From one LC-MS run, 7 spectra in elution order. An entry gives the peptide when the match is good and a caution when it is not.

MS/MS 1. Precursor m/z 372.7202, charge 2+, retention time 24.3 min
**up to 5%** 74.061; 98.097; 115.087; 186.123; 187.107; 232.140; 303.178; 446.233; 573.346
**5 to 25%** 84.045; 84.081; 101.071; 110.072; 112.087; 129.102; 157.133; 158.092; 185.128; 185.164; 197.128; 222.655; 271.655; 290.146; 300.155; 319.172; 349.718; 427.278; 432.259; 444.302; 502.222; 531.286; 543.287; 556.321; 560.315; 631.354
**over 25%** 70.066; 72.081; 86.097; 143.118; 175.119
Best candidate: LAQLSGR 0.70 / LAQISGR 0.20
Mass alone cannot separate the I and L versions.
Explained peaks, taking the likeliest candidate: 84.045 imm Q-NH3, 86.097 imm L/I, 101.071 imm Q, 112.087 imm R-NH3, 157.133 a2, 158.092 y1-NH3, 175.119 y1, 185.128 b2, 232.140 y2, 271.655 y5-H2O^2+, 319.172 y3, 432.259 y4, 543.287 y5-NH3, 560.315 y5, 631.354 y6

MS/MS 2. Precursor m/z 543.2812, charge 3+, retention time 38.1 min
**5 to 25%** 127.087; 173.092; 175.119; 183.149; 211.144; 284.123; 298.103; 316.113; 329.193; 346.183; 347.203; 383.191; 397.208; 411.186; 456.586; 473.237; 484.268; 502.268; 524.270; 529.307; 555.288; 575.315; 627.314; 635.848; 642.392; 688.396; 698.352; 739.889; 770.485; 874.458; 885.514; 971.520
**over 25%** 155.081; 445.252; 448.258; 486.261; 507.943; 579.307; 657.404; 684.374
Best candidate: no reliable match
A peptide near this m/z would explain some peaks: IPGELLDTAR, charge 2, m/z 542.80; its peaks: 175.119 y1, 211.144 b2, 347.203 y3, 397.208 b4, 575.315 y5, 688.396 y6, 874.458 y8, 971.520 y9

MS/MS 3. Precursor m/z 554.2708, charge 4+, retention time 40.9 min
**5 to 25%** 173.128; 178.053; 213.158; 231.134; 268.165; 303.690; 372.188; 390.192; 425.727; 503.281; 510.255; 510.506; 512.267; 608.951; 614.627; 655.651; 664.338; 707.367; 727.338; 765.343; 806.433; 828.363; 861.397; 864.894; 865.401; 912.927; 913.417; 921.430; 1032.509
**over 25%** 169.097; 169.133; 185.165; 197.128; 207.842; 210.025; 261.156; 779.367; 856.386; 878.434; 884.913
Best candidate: not identified

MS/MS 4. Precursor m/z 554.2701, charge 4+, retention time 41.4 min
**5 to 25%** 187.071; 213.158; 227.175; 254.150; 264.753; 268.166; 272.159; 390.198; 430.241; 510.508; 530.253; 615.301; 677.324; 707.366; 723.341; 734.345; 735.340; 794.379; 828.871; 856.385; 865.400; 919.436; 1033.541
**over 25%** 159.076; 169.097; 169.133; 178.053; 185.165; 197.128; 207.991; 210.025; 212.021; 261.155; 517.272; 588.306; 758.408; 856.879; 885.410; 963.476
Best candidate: none found

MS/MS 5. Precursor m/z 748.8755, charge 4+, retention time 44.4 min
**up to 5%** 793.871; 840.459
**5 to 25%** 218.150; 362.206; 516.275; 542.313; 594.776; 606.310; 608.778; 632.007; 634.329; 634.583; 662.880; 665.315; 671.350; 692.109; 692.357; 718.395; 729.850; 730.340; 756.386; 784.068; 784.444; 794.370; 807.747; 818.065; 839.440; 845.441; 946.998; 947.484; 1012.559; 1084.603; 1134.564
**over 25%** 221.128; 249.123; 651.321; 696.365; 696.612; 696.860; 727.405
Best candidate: not identified

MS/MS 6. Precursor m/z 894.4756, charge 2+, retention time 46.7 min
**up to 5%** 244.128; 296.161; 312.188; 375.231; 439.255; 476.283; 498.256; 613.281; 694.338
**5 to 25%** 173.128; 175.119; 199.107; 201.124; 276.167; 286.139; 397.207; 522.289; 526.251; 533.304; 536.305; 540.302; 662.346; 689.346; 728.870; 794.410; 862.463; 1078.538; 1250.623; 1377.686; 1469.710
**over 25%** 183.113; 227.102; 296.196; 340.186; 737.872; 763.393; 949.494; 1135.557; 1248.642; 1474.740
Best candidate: unknown

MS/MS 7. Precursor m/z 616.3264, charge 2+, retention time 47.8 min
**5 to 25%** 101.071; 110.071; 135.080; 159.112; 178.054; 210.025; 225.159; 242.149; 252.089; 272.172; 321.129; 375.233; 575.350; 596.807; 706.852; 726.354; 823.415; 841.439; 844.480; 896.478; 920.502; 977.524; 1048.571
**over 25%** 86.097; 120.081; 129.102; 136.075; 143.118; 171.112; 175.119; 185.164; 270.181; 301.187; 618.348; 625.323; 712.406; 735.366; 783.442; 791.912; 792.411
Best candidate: no confident match

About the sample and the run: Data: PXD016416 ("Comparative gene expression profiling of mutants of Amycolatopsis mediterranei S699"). The sample was sourced from Amycolatopsis mediterranei S699. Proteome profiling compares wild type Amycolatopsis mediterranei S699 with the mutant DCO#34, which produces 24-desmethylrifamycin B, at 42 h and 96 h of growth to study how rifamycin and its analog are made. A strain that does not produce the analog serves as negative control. Sample details: material: cells. Enzyme: trypsin. Mass spectrometer: Q Exactive.